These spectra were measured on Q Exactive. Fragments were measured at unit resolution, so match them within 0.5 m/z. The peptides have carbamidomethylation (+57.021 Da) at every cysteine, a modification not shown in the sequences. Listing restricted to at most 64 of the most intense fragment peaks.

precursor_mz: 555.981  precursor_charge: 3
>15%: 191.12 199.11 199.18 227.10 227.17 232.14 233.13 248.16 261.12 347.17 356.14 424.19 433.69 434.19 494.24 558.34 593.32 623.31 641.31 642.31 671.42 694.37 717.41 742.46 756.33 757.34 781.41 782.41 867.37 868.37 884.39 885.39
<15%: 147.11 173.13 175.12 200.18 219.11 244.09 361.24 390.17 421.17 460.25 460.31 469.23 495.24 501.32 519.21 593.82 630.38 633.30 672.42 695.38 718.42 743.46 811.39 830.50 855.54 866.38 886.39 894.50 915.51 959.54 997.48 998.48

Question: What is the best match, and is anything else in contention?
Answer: KAIEVQIQK[Acetyl]PQEGR (99%)

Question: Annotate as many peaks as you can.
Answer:
884.39 → y7
756.33 → y6
232.14 → y2
885.39 → y7+i
757.34 → y6+i
424.19 → b4-H2O
175.12 → y1
361.24 → y3
997.48 → y8
998.48 → y8+i